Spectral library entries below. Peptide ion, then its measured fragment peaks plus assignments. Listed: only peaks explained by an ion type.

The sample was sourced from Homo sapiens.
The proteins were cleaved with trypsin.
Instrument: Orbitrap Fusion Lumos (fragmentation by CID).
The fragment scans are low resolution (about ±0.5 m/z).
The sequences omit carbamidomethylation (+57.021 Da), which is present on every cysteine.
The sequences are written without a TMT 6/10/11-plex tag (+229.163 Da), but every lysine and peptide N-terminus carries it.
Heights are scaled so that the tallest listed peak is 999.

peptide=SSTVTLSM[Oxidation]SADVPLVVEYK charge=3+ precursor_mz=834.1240
376.3 [138] y1; 539.1 [963] y7²⁺; 596.9 [225] b10-H2O²⁺; 604.4 [226] b4; 654.4 [91] b11-H2O²⁺; 663.6 [432] b11²⁺; 668.4 [271] y3; 669.4 [112] y3 13C;
705.3 [76] b5; 713.1 [696] b12²⁺; 761.5 [80] b13²⁺; 767.5 [322] y4; 768.4 [196] y4 13C; 866.5 [161] y5; 867.7 [485] b15²⁺; 917.2 [337] b16²⁺;
972.7 [91] b17-H2O²⁺; 981.7 [227] b17²⁺; 1063.3 [262] b18²⁺; 1076.6 [999] y7; 1077.6 [639] y7 13C; 1424.7 [391] b12; 1425.7 [248] b12 13C
P(correct): 99%

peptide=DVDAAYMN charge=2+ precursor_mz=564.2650
264.1 [208] y2; 427.2 [135] y3; 498.2 [743] y4; 499.0 [28] y4 13C; 555.3 [92] p-H2O²⁺; 630.2 [48] b4; 701.4 [264] b5; 702.5 [21] b5 13C;
864.4 [999] b6; 865.5 [55] b6 13C; 995.5 [480] b7; 996.3 [17] b7 13C
P(correct): 99%